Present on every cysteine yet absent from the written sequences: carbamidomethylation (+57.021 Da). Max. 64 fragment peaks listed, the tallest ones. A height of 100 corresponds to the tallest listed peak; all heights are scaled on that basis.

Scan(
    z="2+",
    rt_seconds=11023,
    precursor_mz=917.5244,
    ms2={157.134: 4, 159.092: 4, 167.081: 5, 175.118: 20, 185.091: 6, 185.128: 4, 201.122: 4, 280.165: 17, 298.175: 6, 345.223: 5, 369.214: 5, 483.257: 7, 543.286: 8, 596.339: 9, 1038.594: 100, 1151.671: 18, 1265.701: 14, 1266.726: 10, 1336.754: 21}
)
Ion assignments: 1038.594 -> y10, 1336.754 -> y13, 175.118 -> y1, 1151.671 -> y11, 280.165 -> b3-H2O, 596.339 -> internal PSLANL, 543.286 -> y5, 483.257 -> internal PSLAN, 185.091 -> internal PS, 298.175 -> b3, 167.081 -> internal PS-H2O, 369.214 -> internal PSLA, 201.122 -> b2, 185.128 -> internal LA, 157.134 -> internal LA-CO
Potential peptides:
  SLPSLANLPATLLPAAER [good]
Modified residues: none
Molecular formula: C82H140N22O25
Precursor mass error: -1.0 ppm
Explained intensity: 87%
Backbone bonds with an ion: 7 of 17
Protein match: Bifunctional glutamine synthetase adenylyltransferase/adenylyl-removing enzyme (glnE, Q9HUF4)
Organism: Pseudomonas aeruginosa
Neutral mass: 1833.034 Da
Order not fixed by the main ion series: S1-L2, S4-L5, A6-N7, P9-L13, P14-E17

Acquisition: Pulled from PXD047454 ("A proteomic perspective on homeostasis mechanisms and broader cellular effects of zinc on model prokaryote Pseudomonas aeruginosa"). The sample originates from Pseudomonas aeruginosa PAO1. Recorded for this sample: material: cells; medium: M9 minimal medium; time: 16 h (mid-log phase). Peptides were produced with trypsin as the protease. Which instrument? Q Exactive.